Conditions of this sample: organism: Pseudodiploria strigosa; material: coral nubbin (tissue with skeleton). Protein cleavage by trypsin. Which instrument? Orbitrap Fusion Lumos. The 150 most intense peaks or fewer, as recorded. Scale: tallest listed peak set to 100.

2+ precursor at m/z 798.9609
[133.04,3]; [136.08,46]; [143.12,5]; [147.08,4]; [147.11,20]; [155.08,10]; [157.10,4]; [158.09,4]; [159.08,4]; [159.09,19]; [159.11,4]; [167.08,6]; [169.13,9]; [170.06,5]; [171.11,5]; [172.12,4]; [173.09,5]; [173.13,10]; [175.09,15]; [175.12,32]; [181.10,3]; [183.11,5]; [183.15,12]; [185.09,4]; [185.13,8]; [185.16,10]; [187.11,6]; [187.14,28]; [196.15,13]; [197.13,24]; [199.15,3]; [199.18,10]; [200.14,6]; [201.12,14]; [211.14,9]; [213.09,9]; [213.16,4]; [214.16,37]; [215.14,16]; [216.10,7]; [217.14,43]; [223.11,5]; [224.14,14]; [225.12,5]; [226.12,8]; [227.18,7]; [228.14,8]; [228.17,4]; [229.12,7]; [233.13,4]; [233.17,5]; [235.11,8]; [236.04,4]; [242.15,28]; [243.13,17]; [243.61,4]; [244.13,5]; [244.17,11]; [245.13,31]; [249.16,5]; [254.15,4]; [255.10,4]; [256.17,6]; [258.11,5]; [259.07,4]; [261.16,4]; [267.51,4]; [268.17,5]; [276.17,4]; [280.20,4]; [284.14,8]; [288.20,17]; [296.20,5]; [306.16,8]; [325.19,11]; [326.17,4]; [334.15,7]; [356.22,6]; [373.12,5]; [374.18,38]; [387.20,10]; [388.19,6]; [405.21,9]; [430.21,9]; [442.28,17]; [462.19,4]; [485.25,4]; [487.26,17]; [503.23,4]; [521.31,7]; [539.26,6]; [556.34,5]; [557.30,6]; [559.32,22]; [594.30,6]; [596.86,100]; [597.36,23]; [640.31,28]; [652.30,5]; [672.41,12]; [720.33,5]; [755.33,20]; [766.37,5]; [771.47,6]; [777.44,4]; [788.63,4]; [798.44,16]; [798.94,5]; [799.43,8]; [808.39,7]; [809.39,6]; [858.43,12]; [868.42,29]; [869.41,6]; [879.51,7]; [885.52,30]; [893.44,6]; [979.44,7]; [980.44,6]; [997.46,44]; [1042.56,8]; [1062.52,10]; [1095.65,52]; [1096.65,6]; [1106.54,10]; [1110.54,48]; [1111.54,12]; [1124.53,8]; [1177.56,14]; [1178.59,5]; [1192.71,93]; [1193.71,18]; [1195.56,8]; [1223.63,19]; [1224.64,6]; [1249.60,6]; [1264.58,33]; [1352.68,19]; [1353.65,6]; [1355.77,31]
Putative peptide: QIYPPINVLPSLSR (0.98)
Elemental formula: C74H121N19O20
Precursor error: +2.3 ppm
Cleavages seen: 8 of 13
Annotated peaks: 136.08 [immonium Y] | 158.09 [y(1)-NH3] | 175.12 [y(1)] | 214.16 [a(2)] | 224.14 [b(2)-H2O] | 225.12 [b(2)-NH3] | 242.15 [b(2)] | 325.19 [int(PIN)] | 387.20 [b(3)-H2O] | 388.19 [b(3)-NH3] | 405.21 [b(3)] | 521.31 [int(PPINV)] | 559.32 [y(5)] | 596.86 [y(11)^2] | 597.36 [y(11)^2 13C] | 672.41 [y(6)] | 771.47 [y(7)] | 885.52 [y(8)] | 1095.65 [y(10)] | 1096.65 [y(10) 13C] | 1192.71 [y(11)] | 1193.71 [y(11) 13C] | 1355.77 [y(12)]